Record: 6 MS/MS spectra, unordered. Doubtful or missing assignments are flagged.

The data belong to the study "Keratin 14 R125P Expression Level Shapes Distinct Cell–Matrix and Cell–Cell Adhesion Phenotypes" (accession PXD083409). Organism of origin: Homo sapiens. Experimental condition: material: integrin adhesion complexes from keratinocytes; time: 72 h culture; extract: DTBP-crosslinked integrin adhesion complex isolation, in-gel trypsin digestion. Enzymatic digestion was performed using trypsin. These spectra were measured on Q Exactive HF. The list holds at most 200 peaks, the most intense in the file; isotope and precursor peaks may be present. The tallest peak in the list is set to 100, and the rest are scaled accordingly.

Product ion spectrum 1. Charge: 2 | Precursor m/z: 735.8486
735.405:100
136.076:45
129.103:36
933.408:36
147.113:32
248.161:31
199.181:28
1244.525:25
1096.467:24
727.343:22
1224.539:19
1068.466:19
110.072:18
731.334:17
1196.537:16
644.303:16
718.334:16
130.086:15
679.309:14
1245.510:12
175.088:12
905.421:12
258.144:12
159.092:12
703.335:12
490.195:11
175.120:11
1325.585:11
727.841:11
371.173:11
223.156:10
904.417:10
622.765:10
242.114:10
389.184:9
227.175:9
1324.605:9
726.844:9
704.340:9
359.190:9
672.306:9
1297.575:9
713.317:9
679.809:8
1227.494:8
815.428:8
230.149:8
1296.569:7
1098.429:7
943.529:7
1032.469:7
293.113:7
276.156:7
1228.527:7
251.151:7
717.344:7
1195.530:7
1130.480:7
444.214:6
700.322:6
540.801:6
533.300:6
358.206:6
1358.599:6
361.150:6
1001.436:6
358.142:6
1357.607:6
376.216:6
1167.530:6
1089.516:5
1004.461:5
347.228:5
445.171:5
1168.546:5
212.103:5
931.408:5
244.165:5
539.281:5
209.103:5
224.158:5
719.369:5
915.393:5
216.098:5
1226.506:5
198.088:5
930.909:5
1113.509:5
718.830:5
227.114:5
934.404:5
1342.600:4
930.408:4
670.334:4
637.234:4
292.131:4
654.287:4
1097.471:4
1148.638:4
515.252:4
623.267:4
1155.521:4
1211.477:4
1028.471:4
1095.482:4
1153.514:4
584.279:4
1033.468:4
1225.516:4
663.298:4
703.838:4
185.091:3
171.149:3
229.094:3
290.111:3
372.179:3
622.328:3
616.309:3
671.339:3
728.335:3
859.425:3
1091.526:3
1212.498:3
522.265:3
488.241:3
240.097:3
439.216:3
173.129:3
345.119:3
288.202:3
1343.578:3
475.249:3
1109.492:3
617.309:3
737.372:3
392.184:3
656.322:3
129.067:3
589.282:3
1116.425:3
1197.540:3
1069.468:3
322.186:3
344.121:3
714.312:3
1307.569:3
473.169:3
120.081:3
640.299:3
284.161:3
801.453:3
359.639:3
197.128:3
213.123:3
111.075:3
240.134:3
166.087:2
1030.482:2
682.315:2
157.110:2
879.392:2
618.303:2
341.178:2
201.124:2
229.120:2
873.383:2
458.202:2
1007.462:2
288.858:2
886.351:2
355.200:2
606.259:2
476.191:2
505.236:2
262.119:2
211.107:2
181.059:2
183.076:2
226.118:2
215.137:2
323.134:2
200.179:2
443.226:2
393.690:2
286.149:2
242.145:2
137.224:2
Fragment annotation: 129.103 y1-H2O, 130.086 y1-NH3, 136.076 immonium Y, 147.113 y1, 199.181 a2, 227.175 b2, 258.144 y2-H2O, 276.156 y2, 439.216 y3, 622.765 y9^2, 623.267 y9^2 isotope, 654.287 b10-NH3^2, 679.309 y10^2, 679.809 y10^2 isotope, 726.844 p-H2O^2, 727.343 p-NH3^2, 727.841 p-NH3^2 isotope, 904.417 b7, 1001.436 y7, 1032.469 b8, 1033.468 b8 isotope, 1130.480 y8, 1195.530 b9, 1226.506 y9-H2O, 1227.494 y9-NH3, 1244.525 y9, 1307.569 b10-NH3, 1357.607 y10, 1358.599 y10 isotope
Proposed peptide: ILNEM[Dioxidation]RDQYEK
Confidence in the match: 90%
Also possible: none in contention
Precursor error: +0.4 ppm
Share of listed intensity explained: 27%

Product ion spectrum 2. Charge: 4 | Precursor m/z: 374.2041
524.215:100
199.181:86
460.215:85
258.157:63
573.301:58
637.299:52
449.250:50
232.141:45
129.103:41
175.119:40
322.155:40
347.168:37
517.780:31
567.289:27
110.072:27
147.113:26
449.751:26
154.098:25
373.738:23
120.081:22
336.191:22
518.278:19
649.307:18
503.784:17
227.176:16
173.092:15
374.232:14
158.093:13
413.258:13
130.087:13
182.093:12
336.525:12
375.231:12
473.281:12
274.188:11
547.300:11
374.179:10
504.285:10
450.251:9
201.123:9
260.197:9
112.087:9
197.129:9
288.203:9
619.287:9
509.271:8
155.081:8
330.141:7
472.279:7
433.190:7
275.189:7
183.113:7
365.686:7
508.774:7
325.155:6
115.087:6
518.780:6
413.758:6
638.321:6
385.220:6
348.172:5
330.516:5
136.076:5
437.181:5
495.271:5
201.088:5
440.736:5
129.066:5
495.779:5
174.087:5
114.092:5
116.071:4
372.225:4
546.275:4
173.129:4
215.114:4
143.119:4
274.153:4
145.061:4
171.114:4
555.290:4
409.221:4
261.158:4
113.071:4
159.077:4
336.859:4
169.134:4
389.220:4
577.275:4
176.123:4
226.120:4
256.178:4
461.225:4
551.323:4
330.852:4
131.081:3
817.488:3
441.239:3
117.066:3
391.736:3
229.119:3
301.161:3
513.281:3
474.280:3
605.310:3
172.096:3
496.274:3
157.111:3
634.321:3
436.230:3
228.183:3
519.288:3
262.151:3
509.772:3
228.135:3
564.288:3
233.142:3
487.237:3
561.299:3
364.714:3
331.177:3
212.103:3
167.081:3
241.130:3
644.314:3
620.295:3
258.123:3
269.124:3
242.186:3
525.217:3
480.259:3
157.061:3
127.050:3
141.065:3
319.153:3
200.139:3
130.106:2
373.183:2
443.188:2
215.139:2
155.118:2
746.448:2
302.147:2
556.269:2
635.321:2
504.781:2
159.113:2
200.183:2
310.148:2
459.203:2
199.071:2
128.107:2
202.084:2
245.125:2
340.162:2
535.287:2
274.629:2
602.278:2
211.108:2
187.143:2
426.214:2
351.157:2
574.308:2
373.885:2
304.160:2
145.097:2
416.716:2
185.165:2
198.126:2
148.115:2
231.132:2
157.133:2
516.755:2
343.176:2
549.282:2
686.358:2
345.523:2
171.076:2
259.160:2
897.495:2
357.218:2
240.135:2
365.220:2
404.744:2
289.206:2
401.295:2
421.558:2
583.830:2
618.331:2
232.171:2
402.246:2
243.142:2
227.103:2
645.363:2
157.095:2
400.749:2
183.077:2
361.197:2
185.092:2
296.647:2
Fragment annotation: 110.072 immonium H, 112.087 immonium R-NH3, 120.081 b2-NH3^2, 158.093 y1-NH3, 174.087 y3^2, 175.119 y1, 176.123 y1 isotope, 215.114 y2-NH3, 228.183 a2, 232.141 y2, 233.142 y2 isotope, 256.178 b2, 330.141 y3-NH3, 345.523 b8^3, 347.168 y3, 348.172 y3 isotope, 385.220 b3, 391.736 b6^2, 421.558 b10^3, 426.214 y7-NH3^2, 440.736 b7-NH3^2, 441.239 b7-NH3^2 isotope, 449.250 b7^2, 449.751 b7^2 isotope, 450.251 b7^2 2nd isotope, 495.271 b4-H2O, 496.274 b4-H2O isotope, 508.774 b8-H2O^2, 509.271 b8-NH3^2, 509.772 b8-NH3^2 isotope, 513.281 b4, 517.780 b8^2, 518.278 b8^2 isotope, 518.780 b8^2 2nd isotope, 555.290 y9^2, 897.495 b7
Proposed peptide: RVEQIRDHIN[Deamidated]GR
Confidence in the match: 90%
Also possible: none in contention
Precursor error: +0.9 ppm
Share of listed intensity explained: 25%

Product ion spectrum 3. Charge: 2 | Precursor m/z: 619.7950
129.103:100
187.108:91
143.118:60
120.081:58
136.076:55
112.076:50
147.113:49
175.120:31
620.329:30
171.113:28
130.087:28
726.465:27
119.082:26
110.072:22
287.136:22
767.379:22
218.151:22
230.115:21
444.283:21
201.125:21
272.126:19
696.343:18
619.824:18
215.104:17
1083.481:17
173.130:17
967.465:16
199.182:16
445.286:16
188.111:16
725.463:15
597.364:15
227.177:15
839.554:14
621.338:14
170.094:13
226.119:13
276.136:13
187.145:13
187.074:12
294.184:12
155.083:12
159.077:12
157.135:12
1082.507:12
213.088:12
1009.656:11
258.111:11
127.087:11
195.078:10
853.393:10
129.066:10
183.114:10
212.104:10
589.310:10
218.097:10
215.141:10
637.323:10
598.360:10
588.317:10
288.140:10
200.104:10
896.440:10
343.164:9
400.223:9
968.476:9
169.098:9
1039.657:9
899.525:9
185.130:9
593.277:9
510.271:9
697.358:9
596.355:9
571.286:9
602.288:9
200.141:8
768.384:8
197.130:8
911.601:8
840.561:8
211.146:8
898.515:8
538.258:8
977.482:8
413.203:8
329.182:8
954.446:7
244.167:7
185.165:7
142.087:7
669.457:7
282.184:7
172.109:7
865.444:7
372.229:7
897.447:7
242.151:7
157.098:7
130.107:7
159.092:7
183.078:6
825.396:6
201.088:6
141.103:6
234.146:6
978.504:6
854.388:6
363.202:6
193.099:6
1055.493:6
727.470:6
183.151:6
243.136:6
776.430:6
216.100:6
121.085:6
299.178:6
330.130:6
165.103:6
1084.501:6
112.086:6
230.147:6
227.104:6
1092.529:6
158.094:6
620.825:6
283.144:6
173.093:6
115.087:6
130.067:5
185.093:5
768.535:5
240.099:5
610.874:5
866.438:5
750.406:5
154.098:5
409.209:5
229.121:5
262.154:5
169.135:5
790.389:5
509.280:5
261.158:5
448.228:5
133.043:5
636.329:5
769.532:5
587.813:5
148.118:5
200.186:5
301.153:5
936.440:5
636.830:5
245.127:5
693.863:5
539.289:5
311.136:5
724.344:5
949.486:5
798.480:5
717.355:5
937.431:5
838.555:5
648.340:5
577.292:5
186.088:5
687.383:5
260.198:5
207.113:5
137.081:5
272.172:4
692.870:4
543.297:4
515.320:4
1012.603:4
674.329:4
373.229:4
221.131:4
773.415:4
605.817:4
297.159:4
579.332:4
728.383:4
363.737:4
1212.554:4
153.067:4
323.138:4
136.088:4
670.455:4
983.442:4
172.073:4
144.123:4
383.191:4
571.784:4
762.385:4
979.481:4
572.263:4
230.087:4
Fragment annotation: 112.086 immonium R-NH3, 120.081 immonium F, 121.085 immonium F isotope, 129.103 a1, 130.107 a1 isotope, 158.094 y1-NH3, 159.092 immonium W, 175.120 y1, 245.127 y2-NH3, 262.154 y2, 272.126 b2, 343.164 b3, 363.202 y3, 510.271 y4, 696.343 y5, 767.379 y6, 768.384 y6 isotope, 896.440 y7, 897.447 y7 isotope, 967.465 y8, 968.476 y8 isotope, 1082.507 y9
Proposed peptide: K[Formyl]DAEAWFTSR
Confidence in the match: 65%
Also possible: [Formyl]-KDAEAWFTSR 5%
The fragments leave the site open.

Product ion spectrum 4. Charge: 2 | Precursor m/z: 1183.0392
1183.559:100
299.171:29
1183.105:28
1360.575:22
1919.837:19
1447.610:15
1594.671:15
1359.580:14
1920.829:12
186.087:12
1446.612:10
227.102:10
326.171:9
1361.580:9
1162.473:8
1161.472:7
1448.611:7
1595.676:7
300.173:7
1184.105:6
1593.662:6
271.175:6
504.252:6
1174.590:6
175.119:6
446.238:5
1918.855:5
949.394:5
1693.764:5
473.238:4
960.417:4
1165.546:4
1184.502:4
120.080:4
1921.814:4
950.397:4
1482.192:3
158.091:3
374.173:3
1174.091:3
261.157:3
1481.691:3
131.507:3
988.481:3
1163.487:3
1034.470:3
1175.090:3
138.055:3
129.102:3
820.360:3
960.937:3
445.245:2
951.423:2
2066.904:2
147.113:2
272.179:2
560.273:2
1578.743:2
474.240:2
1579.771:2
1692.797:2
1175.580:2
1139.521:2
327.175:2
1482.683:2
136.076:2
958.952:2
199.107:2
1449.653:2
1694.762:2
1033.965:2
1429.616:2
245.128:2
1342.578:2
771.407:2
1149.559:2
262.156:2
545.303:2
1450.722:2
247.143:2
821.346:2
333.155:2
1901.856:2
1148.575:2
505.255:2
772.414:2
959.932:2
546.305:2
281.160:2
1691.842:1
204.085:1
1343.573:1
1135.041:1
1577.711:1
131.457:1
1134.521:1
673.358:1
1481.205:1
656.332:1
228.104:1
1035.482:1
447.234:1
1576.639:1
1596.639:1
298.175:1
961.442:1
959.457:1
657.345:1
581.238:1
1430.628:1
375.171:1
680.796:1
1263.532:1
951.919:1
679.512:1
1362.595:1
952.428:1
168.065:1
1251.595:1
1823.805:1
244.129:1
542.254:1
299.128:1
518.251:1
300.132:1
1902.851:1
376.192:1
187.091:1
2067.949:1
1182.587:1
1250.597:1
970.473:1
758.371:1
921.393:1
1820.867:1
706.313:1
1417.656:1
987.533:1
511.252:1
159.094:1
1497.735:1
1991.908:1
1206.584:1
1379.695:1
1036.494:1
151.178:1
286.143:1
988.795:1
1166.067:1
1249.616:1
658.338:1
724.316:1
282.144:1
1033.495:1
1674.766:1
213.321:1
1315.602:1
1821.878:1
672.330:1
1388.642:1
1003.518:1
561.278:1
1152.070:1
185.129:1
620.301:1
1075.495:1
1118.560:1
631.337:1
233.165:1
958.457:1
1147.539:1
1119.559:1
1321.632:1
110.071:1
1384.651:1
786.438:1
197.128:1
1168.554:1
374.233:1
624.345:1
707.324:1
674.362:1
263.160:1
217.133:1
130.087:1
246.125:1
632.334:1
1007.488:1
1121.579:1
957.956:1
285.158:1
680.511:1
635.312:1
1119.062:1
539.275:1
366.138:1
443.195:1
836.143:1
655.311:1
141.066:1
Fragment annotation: -
Proposed peptide: no confident match

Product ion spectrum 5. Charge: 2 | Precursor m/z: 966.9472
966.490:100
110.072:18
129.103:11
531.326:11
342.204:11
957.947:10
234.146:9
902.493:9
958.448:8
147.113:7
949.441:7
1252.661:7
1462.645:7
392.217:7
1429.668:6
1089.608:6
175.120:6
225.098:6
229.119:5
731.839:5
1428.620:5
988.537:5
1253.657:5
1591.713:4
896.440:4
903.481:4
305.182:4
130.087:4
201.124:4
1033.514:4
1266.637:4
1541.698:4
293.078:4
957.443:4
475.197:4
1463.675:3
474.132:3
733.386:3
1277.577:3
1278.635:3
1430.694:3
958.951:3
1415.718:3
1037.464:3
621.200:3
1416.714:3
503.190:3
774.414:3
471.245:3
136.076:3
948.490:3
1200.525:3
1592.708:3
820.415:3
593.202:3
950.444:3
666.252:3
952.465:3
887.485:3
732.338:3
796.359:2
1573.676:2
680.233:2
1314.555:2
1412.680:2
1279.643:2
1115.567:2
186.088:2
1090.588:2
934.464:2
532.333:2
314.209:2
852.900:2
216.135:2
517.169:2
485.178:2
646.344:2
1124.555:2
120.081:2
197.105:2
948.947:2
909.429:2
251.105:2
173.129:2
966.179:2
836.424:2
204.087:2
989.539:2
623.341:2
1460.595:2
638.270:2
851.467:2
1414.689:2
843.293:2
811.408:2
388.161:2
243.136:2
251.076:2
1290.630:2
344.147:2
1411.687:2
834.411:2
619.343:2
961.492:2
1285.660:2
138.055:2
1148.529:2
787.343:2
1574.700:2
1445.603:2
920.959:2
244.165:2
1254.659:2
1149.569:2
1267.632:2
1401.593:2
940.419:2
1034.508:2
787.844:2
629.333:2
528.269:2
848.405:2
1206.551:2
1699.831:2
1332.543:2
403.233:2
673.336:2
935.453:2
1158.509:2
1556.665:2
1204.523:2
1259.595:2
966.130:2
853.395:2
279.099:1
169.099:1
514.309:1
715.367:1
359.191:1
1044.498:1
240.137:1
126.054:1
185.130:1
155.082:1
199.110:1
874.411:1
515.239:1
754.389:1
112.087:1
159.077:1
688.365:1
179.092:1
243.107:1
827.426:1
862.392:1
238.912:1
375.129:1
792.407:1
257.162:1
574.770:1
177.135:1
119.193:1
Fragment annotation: 110.072 immonium H, 129.103 y1-H2O, 130.087 y1-NH3, 136.076 immonium Y, 147.113 y1, 159.077 SA internal, 186.088 GQ internal, 201.124 a2, 216.135 y2-H2O, 229.119 b2, 234.146 y2, 243.136 LE internal, 305.182 y3, 314.209 a3, 342.204 b3, 359.191 LSAS internal, 392.217 y4, 471.245 b4, 528.269 b5, 574.770 y10^2, 619.343 y6, 715.367 y7-H2O, 731.839 y13^2, 732.338 y13^2 isotope, 733.386 y7, 787.343 y14-H2O^2, 787.844 y14-H2O^2 isotope, 796.359 y14^2, 852.900 y15^2, 853.395 y15^2 isotope, 896.440 y8, 909.429 y16^2, 957.947 p-H2O^2, 958.448 p-H2O^2 isotope, 958.951 p-H2O^2 2nd isotope, 1033.514 y9, 1037.464 b9, 1148.529 y10, 1200.525 b10, 1277.577 y11, 1314.555 b11, 1428.620 b12, 1445.603 y13-NH3, 1462.645 y13, 1541.698 b13, 1573.676 y14-H2O, 1574.700 y14-NH3, 1591.713 y14, 1592.708 y14 isotope
Proposed peptide: [Formyl]-SLLEGQEDHYNNLSASK
Confidence in the match: 70%
Also possible: S[Formyl]LLEGQEDHYNNLSASK 15%
The fragments leave the site open.

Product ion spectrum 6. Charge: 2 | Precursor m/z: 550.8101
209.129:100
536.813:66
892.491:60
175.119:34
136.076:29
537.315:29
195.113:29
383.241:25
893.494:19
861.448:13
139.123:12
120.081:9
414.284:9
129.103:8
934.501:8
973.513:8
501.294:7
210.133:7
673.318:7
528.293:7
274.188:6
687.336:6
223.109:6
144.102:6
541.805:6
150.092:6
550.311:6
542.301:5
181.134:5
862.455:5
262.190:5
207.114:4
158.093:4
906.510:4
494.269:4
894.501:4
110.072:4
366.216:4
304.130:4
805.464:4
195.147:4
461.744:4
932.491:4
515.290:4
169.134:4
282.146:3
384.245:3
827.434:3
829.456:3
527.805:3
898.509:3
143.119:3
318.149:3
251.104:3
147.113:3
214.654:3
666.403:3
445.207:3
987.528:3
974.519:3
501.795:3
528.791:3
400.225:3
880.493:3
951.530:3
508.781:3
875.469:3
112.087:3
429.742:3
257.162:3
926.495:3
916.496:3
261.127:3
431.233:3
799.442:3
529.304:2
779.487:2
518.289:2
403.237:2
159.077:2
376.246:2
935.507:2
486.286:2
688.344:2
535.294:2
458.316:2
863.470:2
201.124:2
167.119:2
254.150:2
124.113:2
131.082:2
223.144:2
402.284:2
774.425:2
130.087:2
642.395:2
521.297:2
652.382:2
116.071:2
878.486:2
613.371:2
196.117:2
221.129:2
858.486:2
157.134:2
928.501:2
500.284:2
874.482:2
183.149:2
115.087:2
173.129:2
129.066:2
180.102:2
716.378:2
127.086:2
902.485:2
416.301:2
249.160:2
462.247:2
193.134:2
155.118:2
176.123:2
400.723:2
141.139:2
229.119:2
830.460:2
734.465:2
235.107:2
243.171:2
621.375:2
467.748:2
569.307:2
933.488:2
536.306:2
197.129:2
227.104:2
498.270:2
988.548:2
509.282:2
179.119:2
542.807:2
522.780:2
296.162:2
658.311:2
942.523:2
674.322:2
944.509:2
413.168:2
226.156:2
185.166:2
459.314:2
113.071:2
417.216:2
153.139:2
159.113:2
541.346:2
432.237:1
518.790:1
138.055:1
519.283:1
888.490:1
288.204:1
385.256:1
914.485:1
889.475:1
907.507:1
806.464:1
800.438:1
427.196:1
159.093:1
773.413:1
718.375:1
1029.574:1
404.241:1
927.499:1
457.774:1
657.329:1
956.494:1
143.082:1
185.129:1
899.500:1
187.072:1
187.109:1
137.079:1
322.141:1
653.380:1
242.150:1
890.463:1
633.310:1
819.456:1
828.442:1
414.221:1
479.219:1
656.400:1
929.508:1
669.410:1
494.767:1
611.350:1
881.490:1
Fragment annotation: 112.087 immonium R-NH3, 136.076 immonium Y, 137.079 immonium Y isotope, 157.134 a2, 158.093 y1-NH3, 167.119 b2-H2O, 175.119 y1, 176.123 y1 isotope, 185.129 b2, 254.150 b3-H2O, 257.162 y2-NH3, 274.188 y2, 385.256 y3-NH3, 402.284 y3, 414.221 b7^2, 417.216 b4-H2O, 494.269 y8^2, 494.767 y8^2 isotope, 535.294 y4-H2O, 541.805 p-H2O^2, 666.403 y5, 799.442 a7, 800.438 a7 isotope, 827.434 b7, 828.442 b7 isotope, 829.456 y6, 830.460 y6 isotope, 898.509 a8, 916.496 y7, 926.495 b8, 927.499 b8 isotope, 987.528 y8
Proposed peptide: LASYLEKVR plus a sodium ion in place of a proton (+21.982 Da), site not determined
Confidence in the match: 75%
Also possible: none in contention